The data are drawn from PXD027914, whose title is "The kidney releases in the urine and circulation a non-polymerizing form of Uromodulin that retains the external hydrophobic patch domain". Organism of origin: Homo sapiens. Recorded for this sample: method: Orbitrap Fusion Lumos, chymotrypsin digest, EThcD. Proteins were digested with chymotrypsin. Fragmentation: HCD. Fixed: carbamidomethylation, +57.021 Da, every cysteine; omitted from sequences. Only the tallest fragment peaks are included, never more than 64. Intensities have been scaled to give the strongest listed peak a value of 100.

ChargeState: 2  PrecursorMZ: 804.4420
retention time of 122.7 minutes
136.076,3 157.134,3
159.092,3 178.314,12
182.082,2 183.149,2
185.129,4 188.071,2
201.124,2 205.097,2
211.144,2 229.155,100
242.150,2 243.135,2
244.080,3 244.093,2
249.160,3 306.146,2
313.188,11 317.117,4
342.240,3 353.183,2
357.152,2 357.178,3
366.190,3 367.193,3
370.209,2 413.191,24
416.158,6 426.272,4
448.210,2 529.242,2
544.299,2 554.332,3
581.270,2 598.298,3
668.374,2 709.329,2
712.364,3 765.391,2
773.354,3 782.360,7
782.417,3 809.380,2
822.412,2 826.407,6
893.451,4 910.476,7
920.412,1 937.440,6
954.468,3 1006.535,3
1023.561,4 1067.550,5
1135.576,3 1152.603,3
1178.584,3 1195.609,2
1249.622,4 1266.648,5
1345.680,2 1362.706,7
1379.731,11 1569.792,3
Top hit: AIQLQNNQLENLPL (confidence 99%)
Mods: none; Formula: C70H118N20O23; Calculated mass: 1606.8679 Da; Cleavages seen: 11 of 13; Species: Homo sapiens
Assignments: a2 at 157.134, b2 at 185.129, y2-H2O at 211.144, y2 at 229.155, int IQ at 242.150, int LE at 243.135, int EN at 244.093, b3 at 313.188, y3 at 342.240, int QNN at 357.152, int LEN at 357.178, int QLQ at 370.209, b4 at 426.272, b5 at 554.332, b6 at 668.374, b7-NH3 at 765.391, b7 at 782.417, b8-NH3 at 893.451, b8 at 910.476, b9-NH3 at 1006.535, b9 at 1023.561, b10-NH3 at 1135.576, b10 at 1152.603, b11-NH3 at 1249.622, b11 at 1266.648, b12-NH3 at 1362.706, b12 at 1379.731